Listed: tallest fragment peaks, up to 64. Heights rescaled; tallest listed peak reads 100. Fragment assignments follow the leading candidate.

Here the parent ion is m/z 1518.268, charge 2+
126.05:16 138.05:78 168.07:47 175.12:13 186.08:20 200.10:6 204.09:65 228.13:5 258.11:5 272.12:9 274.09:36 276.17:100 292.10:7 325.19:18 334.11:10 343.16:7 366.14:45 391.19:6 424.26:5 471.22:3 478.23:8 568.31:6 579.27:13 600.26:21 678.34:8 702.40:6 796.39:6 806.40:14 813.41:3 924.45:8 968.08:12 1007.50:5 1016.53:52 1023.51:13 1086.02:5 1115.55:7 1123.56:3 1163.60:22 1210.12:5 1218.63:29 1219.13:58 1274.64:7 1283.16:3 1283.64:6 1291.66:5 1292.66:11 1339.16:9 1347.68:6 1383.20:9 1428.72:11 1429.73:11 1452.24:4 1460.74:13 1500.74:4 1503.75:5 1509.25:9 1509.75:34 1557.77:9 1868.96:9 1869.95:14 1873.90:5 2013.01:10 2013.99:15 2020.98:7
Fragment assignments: 175.12 y1 +R; 276.17 y2 +T; 391.19 y3 +D; 478.23 y4 +S; 579.27 y5 +T; 678.34 y6 +V; 806.40 y8 +GA; 1016.53 y10 +PL; 1163.60 y11 +F; 1291.66 y12 +Q; 1428.72 y13 +H; 1557.77 y14 +E; 1868.96 y17 +PTI; 2013.01 y19 +GS; 1218.63 y23^2; 1283.16 y24^2 +E; 1460.74 y28^2; 272.12 b3 +DGV; 343.16 b4 +A; 471.22 b5 +Q; 600.26 b6 +E; 796.39 b8 +PV; 924.45 b9 +Q; 1023.51 b10 +V; 1274.64 y12-NH3; 1210.12 y23-NH3^2; 1509.25 prec-H2O^2; 1509.75 prec-NH3^2; 200.10 int(AQ); 228.13 int(VQ); 258.11 int(QE); 325.19 int(PVQ); 424.26 int(PVQV); 568.31 int(PVQVGS); 1219.13 y23^2 M+1; 1429.73 y13 M+1
Best candidate: DGVAQEPVQVGSPTIEHQFPLGAVTSDTR
Confidence in the match: 90%
Mods: none
Protein match: Alpha-1-B glycoprotein (A1BG, F6VJR6)
Position in protein: 63-91
Taxon: Equus caballus
Neutral mass: 3034.521 Da
Order not shown by the fragments: G2-V3, P7-V8, G11-S12, P13-I15, P20-L21, G22-A23

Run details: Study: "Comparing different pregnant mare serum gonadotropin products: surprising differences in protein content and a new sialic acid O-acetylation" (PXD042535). The material is from Equus caballus. Sample details: material: pregnant mare serum gonadotropin product; product: company D. Proteolysis: trypsin. Note that the instrument was Q Exactive.